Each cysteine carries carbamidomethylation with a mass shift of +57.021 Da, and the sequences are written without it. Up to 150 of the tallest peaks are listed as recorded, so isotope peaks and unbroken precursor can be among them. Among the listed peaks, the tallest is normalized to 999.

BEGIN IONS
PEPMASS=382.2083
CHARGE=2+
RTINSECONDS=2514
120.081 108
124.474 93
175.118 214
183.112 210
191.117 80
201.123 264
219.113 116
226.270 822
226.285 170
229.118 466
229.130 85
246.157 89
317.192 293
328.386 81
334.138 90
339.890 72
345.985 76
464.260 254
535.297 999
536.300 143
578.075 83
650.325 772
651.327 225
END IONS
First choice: LDAFAAR
Posterior probability: 99%
Next best: none in contention
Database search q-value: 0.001; Measured neutral mass: 762.402 Da
Peak labels:
m/z 175.12: y1
m/z 246.16: y2
m/z 317.19: y3
m/z 464.26: y4
m/z 535.30: y5
m/z 650.33: y6
m/z 229.12: b2
m/z 229.13: y2-NH3
m/z 201.12: a2
m/z 191.12: int. AF-CO
m/z 219.11: int. AF
m/z 334.14: int. DAF
m/z 120.08: Imm-F
m/z 536.30: y5 isotope
m/z 651.33: y6 isotope

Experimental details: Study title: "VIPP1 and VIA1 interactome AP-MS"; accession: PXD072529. Organisms in this study: Synechocystis sp. PCC 6803 and Chlamydomonas reinhardtii. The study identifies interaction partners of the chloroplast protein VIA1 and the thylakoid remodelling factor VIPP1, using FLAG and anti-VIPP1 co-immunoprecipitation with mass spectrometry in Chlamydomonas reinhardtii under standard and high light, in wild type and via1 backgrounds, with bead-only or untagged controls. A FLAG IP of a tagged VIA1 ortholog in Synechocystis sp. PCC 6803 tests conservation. Cleaved with trypsin. The fragments were produced by HCD.